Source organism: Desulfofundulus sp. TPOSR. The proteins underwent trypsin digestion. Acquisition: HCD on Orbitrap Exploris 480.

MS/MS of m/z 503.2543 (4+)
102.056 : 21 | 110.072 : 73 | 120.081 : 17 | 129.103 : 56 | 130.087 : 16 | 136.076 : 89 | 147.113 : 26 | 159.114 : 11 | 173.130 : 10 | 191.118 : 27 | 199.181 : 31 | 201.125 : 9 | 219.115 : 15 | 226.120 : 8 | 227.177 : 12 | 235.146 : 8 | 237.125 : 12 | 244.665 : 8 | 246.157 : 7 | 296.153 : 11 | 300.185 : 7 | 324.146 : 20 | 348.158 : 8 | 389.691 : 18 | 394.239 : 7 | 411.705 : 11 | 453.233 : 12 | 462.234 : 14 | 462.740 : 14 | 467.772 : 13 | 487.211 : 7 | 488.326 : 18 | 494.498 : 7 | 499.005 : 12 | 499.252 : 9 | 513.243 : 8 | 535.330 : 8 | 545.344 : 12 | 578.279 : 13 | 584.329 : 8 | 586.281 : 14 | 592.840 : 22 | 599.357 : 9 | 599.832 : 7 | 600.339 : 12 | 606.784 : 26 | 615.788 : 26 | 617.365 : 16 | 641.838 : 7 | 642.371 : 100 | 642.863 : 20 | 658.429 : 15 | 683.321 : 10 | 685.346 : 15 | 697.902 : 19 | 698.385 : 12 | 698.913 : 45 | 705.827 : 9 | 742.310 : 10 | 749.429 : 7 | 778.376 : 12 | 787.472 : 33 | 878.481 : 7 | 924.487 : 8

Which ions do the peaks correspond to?
y1 +K = 147.113 | y4 +NKV = 488.326 | y4++ = 244.665 | y5 +E = 617.365 | y8 +SGY = 924.487 | y8++ = 462.740 | b2 +HW = 324.146 | b3 +Y = 487.211 | b4 +V = 586.281 | b5 +V = 685.346 | b6++ +H = 411.705 | b7++ +T = 462.234 | b10++ +YSG = 615.788 | y1-H2O = 129.103 | y1-NH3 = 130.087 | y5-H2O = 599.357 | y5-NH3 = 600.339 | y5-H2O++ = 300.185 | b7-H2O++ = 453.233 | b9-H2O++ = 578.279 | b10-H2O++ = 606.784 | a2 = 296.153 | precursor-NH3++++ = 499.005 | E immonium = 102.056 | H immonium = 110.072 | Y immonium = 136.076 | precursor-NH3++++ isotope = 499.252

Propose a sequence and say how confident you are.
1. HWYVVHTYSGYENKVK [99%]
Probably co-isolated: AFEIIREK/2 at m/z 503.29, with b2 = 219.115 | b3 = 348.158 | y4 = 545.344 | y5 = 658.429 | y6 = 787.472